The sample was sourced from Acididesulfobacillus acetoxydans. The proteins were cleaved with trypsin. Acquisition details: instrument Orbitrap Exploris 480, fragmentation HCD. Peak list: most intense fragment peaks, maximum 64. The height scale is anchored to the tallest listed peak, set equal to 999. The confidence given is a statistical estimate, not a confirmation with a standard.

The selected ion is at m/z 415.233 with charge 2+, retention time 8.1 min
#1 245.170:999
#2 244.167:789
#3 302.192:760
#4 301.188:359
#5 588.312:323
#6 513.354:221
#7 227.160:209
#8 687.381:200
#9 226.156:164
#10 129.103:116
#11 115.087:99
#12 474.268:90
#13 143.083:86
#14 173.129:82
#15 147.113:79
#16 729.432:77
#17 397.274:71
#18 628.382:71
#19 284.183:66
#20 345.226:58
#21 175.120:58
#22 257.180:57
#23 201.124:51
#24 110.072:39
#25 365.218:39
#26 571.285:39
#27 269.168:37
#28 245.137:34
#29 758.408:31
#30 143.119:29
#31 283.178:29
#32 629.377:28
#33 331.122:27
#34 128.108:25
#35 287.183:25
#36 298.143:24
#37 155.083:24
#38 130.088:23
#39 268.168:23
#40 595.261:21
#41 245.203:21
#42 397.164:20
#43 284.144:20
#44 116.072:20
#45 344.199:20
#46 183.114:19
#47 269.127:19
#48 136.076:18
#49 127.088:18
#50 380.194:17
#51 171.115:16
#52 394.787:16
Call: AAVNEGLR (high)
Modifications: none; Share of listed intensity explained: 17%; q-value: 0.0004; Precursor neutral mass: 828.451 Da; Order not shown by the fragments: G6-L7
Explained peaks:
- 175.120: y1 +R
- 345.226: y3 +GL
- 474.268: y4 +E
- 588.312: y5 +N
- 687.381: y6 +V
- 344.199: y6 2+
- 758.408: y7 +A
- 143.083: b2 +AA
- 571.285: y5-NH3
- 115.087: a2